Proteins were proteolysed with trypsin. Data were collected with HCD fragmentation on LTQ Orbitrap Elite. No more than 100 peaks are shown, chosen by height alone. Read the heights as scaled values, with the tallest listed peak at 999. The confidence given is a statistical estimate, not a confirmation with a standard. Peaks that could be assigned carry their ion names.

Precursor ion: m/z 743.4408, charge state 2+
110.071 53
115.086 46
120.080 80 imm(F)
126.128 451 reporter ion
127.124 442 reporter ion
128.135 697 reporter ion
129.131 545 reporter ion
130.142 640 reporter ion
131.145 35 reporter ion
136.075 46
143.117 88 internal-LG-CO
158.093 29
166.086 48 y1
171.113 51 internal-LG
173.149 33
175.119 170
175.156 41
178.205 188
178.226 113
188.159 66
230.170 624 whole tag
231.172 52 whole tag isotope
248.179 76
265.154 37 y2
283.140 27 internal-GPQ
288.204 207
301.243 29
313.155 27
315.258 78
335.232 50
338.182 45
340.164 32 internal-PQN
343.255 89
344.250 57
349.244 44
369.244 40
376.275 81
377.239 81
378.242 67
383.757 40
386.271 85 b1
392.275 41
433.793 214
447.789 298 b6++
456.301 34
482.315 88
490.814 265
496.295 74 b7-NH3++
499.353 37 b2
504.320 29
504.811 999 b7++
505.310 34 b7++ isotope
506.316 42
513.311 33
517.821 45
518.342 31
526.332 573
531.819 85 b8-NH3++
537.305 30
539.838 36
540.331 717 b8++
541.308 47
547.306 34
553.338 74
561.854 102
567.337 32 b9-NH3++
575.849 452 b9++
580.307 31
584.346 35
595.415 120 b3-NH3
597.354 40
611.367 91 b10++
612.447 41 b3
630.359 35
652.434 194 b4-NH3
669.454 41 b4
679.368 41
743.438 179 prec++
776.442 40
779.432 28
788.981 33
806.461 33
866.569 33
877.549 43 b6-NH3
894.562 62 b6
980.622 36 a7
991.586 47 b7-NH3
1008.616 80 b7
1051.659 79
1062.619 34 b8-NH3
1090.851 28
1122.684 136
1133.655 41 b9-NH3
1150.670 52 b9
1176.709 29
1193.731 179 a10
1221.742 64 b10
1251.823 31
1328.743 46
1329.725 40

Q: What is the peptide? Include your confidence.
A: [TMT6plex]-RLLGPQNAAAVF [99%]